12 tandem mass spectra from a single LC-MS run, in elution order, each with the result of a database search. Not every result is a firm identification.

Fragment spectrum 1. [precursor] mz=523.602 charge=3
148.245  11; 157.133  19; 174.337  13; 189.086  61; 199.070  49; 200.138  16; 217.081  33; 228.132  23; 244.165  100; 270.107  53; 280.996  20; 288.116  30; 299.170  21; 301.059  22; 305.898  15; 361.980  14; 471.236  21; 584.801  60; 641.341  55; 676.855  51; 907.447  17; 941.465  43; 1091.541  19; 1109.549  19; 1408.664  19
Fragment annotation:
* 244.165 = y(2) +PK
* 941.465 = y(8)
* 471.236 = y(8)²⁺
* 584.801 = y(10)²⁺ +NI
* 641.341 = y(11)²⁺ +L
* 676.855 = y(12)²⁺ +A
* 217.081 = b(2) +DT
* 288.116 = b(3) +A
* 199.070 = b(2)-H2O
* 270.107 = b(3)-H2O
* 189.086 = a(2)
* 200.138 = internal LN-CO
* 228.132 = internal LN
* 299.170 = internal ALN
Rank 1: DTALNISTH[+57.0215]DSIPK (confidence 35%); alternatively anything else (confidence 65%)

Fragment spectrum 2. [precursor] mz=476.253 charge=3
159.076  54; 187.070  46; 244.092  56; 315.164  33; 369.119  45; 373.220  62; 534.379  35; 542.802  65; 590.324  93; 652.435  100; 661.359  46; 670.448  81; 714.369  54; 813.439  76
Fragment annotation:
* 373.220 = y(3) +PTR
* 714.369 = y(5) +FH[+57.0215]
* 813.439 = y(6) +V
* 542.802 = y(9)²⁺ +SAI
* 187.070 = b(2) +DA
* 244.092 = b(3) +G
* 159.076 = a(2)
Rank 1: DAGVSAIVFH[+57.0215]PTR (confidence 75%); alternatively anything else (confidence 25%)

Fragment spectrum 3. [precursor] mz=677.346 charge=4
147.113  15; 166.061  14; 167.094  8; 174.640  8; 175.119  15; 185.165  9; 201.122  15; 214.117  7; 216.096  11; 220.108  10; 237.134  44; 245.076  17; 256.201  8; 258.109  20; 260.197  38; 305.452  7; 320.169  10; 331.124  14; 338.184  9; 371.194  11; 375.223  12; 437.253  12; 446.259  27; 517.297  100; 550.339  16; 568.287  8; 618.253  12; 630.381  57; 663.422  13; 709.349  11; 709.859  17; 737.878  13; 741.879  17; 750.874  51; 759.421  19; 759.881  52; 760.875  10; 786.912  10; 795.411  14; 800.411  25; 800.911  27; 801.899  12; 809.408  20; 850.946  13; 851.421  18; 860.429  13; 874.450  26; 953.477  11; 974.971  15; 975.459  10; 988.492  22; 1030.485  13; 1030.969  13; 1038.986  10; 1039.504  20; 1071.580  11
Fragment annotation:
* 147.113 = y(1) +K
* 260.197 = y(2) +L
* 375.223 = y(3) +D
* 446.259 = y(4) +A
* 517.297 = y(5) +A
* 630.381 = y(6) +I
* 759.421 = y(7) +E
* 874.450 = y(8) +D
* 988.492 = y(9) +N
* 709.859 = y(13)²⁺
* 237.134 = b(2) +VH
* 338.184 = b(3) +T
* 437.253 = b(4) +V
* 550.339 = b(5) +L
* 663.422 = b(6) +I
* 709.349 = b(12)²⁺
* 759.881 = b(13)²⁺ +T
* 809.408 = b(14)²⁺ +V
* 1038.986 = b(18)²⁺
* 320.169 = b(3)-H2O
* 750.874 = b(13)-H2O²⁺
* 800.411 = b(14)-H2O²⁺
* 800.911 = b(14)-NH3²⁺
* 850.946 = b(15)-H2O²⁺
* 851.421 = b(15)-NH3²⁺
* 1030.485 = b(18)-NH3²⁺
* 201.122 = internal TV
* 216.096 = internal TN
* 245.076 = internal DE
* 258.109 = internal AAD
* 331.124 = internal TND
* 371.194 = internal IAAD
Rank 1: VHTVLISTQH[+57.0215]DETVTNDEIAADLK (confidence 50%); alternatively VHTVLISTQHDE[+57.0215]TVTNDEIAADLK (confidence 10%); alternatively VHTVLISTQHD[+57.0215]ETVTNDEIAADLK (confidence 5%); alternatively anything else (confidence 35%)

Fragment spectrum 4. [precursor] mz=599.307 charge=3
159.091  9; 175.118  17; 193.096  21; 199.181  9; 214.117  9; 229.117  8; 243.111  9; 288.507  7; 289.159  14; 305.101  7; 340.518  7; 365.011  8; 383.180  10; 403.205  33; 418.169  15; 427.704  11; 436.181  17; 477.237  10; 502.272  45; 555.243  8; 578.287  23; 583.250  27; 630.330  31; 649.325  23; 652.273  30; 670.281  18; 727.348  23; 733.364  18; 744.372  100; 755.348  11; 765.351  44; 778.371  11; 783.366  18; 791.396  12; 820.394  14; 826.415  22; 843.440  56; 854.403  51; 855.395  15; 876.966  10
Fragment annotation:
* 175.118 = y(1) +R
* 289.159 = y(2) +N
* 403.205 = y(3) +N
* 502.272 = y(4) +V
* 630.330 = y(5) +Q
* 744.372 = y(6) +N
* 843.440 = y(7) +V
* 436.181 = b(3) +[+57.0215]-YSQ
* 583.250 = b(4) +F
* 670.281 = b(5) +S
* 783.366 = b(6) +L
* 854.403 = b(7) +A
* 727.348 = y(6)-NH3
* 826.415 = y(7)-NH3
* 418.169 = b(3)-H2O
* 652.273 = b(5)-H2O
* 765.351 = b(6)-H2O
* 193.096 = a(1)
* 214.117 = internal VN
Rank 1: [+57.0215]-YSQFSLAVVNQVNNR (confidence 70%); alternatively anything else (confidence 30%)

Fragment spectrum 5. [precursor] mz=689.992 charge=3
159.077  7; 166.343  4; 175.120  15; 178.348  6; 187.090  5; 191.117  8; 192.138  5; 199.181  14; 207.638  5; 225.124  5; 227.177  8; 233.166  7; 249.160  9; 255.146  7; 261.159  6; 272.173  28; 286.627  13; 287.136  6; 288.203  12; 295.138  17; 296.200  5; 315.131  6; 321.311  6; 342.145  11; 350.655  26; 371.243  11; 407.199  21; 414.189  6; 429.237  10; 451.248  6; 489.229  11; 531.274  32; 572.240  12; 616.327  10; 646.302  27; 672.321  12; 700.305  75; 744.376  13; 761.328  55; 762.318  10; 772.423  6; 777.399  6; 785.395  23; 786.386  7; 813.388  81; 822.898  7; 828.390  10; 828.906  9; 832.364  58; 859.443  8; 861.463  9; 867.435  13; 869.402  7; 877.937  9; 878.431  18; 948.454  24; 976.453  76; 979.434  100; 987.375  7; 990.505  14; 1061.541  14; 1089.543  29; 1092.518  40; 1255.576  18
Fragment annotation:
* 175.120 = y(1) +R
* 272.173 = y(2) +P
* 371.243 = y(3) +V
* 531.274 = y(4) +C[+57.0215]
* 646.302 = y(5) +D
* 761.328 = y(6) +D
* 832.364 = y(7) +A
* 979.434 = y(8) +F
* 1092.518 = y(9) +I
* 1255.576 = y(10) +Y
* 572.240 = b(4)
* 286.627 = b(4)²⁺
* 700.305 = b(5) +Q
* 350.655 = b(5)²⁺
* 813.388 = b(6) +L
* 407.199 = b(6)²⁺
* 976.453 = b(7) +Y
* 1089.543 = b(8) +I
* 255.146 = y(2)-NH3
* 342.145 = b(5)-NH3²⁺
* 785.395 = a(6)
* 948.454 = a(7)
* 1061.541 = a(8)
* 233.166 = internal IF-CO
* 261.159 = internal IF
Rank 1: [+57.0215]-RDENQLYIFADDC[+57.0215]VPR (confidence 50%); alternatively RDE[+57.0215]NQLYIFADDC[+57.0215]VPR (confidence 15%); alternatively RD[+57.0215]ENQLYIFADDC[+57.0215]VPR (confidence 5%); alternatively anything else (confidence 30%)

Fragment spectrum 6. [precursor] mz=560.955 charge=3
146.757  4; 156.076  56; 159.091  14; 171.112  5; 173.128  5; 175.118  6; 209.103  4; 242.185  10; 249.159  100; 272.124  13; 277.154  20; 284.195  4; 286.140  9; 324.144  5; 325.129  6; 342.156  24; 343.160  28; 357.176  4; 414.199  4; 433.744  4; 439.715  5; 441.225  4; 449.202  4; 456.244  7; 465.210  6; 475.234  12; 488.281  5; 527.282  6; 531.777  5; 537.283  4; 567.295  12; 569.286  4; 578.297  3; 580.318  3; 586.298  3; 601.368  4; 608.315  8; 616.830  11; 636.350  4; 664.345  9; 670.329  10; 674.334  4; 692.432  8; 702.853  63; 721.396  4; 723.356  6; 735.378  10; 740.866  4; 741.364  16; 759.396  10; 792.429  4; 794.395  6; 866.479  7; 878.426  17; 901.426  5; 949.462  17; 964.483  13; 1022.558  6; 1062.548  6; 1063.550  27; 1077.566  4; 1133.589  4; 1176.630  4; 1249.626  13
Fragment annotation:
* 156.076 = y(1) +H
* 342.156 = y(2) +W
* 441.225 = y(3) +V
* 569.286 = y(5) +GA
* 670.329 = y(6) +T
* 741.364 = y(7) +A
* 878.426 = y(8) +H
* 439.715 = y(8)²⁺
* 949.462 = y(9) +A
* 475.234 = y(9)²⁺
* 1062.548 = y(10) +I
* 531.777 = y(10)²⁺
* 1133.589 = y(11) +A
* 567.295 = y(11)²⁺
* 616.830 = y(12)²⁺ +V
* 702.853 = y(14)²⁺ +GD
* 759.396 = y(15)²⁺ +L
* 277.154 = b(2) +YL
* 449.202 = b(4) +GD
* 324.144 = y(2)-H2O
* 723.356 = y(7)-H2O
* 249.159 = a(2)
* 171.112 = internal LG
* 209.103 = internal AH
* 272.124 = internal GDV
* 284.195 = internal VAI
* 286.140 = internal LGD
* 343.160 = internal GDVA
* 159.091 = imm. W
Rank 1: YLGDVAIAHATGAVWH (confidence 99%)

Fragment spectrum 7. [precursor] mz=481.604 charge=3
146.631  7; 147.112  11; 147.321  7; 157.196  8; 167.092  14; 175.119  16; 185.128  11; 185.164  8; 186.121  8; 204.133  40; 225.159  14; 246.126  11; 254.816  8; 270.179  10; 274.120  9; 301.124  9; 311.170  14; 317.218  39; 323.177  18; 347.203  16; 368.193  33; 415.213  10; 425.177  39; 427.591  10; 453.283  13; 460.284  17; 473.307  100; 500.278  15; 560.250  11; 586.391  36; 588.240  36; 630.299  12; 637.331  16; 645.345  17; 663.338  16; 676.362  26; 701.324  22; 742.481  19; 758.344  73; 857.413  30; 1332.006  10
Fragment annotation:
* 147.112 = y(1) +K
* 204.133 = y(2) +G
* 317.218 = y(3) +L
* 473.307 = y(5) +GV
* 586.391 = y(6) +L
* 742.481 = y(8) +GV
* 425.177 = b(3) +[+57.0215]-TEH
* 588.240 = b(4) +Y
* 701.324 = b(5) +L
* 758.344 = b(6) +G
* 857.413 = b(7) +V
* 270.179 = internal LGV
Rank 1: [+57.0215]-TEHYLGVLGVLGK (confidence 50%); alternatively TEH[+57.0215]YLGVLGVLGK (confidence 20%); alternatively anything else (confidence 30%)

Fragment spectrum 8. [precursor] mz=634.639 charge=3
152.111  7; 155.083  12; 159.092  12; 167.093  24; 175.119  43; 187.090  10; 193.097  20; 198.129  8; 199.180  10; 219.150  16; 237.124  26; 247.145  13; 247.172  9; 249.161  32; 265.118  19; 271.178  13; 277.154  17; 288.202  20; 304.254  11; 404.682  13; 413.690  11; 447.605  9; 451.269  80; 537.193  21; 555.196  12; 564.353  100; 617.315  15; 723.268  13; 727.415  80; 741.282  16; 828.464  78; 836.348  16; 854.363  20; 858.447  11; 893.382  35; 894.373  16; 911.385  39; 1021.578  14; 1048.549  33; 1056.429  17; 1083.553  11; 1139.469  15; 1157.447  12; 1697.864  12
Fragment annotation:
* 175.119 = y(1) +R
* 288.202 = y(2) +I
* 451.269 = y(3) +Y
* 564.353 = y(4) +L
* 727.415 = y(5) +Y
* 828.464 = y(6) +T
* 1048.549 = y(8) +GY
* 555.196 = b(4)
* 741.282 = b(5) +W
* 854.363 = b(6) +L
* 911.385 = b(7) +G
* 271.178 = y(2)-NH3
* 537.193 = b(4)-H2O
* 723.268 = b(5)-H2O
* 836.348 = b(6)-H2O
* 893.382 = b(7)-H2O
* 1056.429 = b(8)-H2O
* 237.124 = internal YT-CO
* 249.161 = internal YL-CO
* 265.118 = internal YT
* 277.154 = internal YL
* 159.092 = imm. W
Rank 1: EAC[+57.0215]H[+57.0215]WLGYTYLYIR (confidence 50%); alternatively [+57.0215]-EAC[+57.0215]HWLGYTYLYIR (confidence 10%); alternatively E[+57.0215]AC[+57.0215]HWLGYTYLYIR (confidence 10%); alternatively anything else (confidence 30%)

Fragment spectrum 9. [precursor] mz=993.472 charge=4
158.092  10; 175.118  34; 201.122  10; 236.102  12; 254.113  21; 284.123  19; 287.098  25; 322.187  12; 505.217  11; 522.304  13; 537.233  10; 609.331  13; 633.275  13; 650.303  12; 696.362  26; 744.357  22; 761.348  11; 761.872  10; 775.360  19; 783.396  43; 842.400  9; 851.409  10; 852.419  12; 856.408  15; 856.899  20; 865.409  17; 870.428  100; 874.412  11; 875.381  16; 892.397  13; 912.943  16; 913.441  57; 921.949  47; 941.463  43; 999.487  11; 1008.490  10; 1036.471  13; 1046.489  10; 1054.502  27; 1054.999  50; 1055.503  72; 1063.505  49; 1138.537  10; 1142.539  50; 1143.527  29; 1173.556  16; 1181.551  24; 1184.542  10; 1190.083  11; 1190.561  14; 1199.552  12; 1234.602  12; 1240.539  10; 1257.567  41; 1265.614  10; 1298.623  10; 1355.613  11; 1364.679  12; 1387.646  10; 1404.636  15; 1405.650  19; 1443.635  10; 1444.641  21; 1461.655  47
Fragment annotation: nothing assigned
Rank 1: unidentified

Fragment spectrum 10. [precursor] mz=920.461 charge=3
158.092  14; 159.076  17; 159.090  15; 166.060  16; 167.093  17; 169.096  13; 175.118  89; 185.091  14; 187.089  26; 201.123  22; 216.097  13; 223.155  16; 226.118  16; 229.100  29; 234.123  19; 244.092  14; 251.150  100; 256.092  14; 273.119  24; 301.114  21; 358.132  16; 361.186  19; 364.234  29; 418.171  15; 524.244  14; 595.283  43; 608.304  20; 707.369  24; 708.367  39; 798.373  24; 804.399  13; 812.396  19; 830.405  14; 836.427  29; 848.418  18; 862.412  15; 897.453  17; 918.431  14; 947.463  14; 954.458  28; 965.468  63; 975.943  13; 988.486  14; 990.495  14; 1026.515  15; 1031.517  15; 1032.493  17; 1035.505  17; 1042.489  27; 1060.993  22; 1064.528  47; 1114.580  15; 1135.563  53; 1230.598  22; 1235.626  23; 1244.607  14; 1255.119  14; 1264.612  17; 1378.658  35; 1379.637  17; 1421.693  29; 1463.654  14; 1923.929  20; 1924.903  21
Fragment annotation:
* 175.118 = y(1) +R
* 361.186 = y(3) +AD
* 524.244 = y(4) +Y
* 595.283 = y(5) +A
* 708.367 = y(6) +I
* 836.427 = y(7) +Q
* 965.468 = y(8) +E
* 1064.528 = y(9) +V
* 1135.563 = y(10) +A
* 1264.612 = y(11) +E
* 1378.658 = y(12) +N
* 1923.929 = y(17)
* 1026.515 = y(18)²⁺ +K
* 251.150 = b(2) +LH
* 364.234 = b(3) +L
* 608.304 = b(5) +DE
* 707.369 = b(6) +V
* 812.396 = b(14)²⁺
* 897.453 = b(16)²⁺ +AV
* 158.092 = y(1)-NH3
* 273.119 = y(2)-NH3
* 947.463 = y(8)-H2O
* 223.155 = a(2)
* 216.097 = internal NE-CO
* 244.092 = internal NE
Rank 1: LHLDEVKPEGYVNEAVEQIAYADR selected as M+1 (confidence 90%)

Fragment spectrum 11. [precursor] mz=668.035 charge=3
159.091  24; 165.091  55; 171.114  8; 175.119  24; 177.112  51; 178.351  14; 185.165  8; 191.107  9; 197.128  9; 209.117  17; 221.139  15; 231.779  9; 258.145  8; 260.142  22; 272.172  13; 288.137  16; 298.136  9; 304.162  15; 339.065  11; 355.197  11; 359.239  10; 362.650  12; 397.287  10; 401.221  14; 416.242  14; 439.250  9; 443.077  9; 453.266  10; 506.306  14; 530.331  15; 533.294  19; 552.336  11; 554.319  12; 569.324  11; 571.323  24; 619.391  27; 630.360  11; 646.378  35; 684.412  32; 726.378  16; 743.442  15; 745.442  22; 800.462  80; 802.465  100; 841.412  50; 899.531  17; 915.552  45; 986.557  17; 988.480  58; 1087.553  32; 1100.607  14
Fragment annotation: nothing assigned
Rank 1: no peptide assigned

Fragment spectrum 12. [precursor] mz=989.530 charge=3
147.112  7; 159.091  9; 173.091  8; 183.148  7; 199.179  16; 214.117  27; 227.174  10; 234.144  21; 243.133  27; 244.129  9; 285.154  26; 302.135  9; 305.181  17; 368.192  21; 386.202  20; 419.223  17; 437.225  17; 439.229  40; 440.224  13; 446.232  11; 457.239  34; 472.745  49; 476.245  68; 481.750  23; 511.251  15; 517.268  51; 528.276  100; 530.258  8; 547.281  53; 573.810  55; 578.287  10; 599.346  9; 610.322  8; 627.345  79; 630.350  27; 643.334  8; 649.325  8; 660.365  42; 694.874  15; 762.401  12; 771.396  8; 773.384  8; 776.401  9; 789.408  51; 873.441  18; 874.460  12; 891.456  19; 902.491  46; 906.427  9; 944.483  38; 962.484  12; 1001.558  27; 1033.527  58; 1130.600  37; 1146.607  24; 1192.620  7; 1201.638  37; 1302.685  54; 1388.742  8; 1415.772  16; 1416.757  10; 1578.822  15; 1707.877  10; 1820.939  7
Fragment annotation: nothing assigned
Rank 1: none found

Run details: The sample is from Arabidopsis thaliana. For digestion, trypsin was used.